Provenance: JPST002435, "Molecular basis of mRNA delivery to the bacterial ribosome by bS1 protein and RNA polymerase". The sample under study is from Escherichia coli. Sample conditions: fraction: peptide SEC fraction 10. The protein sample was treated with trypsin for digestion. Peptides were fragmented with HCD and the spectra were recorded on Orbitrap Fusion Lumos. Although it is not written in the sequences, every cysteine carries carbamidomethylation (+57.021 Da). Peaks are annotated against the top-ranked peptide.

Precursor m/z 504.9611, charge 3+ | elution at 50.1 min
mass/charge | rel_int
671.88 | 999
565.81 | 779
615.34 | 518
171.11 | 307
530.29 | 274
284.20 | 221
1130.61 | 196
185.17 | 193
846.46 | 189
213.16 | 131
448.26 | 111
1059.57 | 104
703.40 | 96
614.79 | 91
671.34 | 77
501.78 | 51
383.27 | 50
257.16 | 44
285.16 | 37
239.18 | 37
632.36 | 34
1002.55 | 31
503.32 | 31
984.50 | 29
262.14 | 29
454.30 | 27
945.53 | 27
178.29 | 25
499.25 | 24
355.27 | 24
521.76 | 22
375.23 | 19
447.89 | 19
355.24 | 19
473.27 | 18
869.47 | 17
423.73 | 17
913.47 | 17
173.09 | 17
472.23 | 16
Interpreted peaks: [(262.14, "y2"), (375.23, "y3"), (503.32, "y4"), (632.36, "y5"), (703.40, "y6"), (846.46, "y7"), (423.73, "y7 2+"), (945.53, "y8"), (473.27, "y8 2+"), (1002.55, "y9"), (501.78, "y9 2+"), (1059.57, "y10"), (530.29, "y10 2+"), (1130.61, "y11"), (565.81, "y11 2+"), (615.34, "y12 2+"), (671.88, "y13 2+"), (448.26, "y13 3+"), (171.11, "b2"), (284.20, "b3"), (383.27, "b4"), (454.30, "b5"), (355.27, "a4"), (185.17, "internal-VL-CO"), (213.16, "internal-VL"), (285.16, "internal-VAGG")]
Leading candidate: AVLVAGGVE[Methyl]AEKLDK
Match probability: 90%
Modifications: methylation on E9; Share of listed intensity explained: 91%; Cleavages seen: 12 of 14; Precursor neutral mass: 1511.861 Da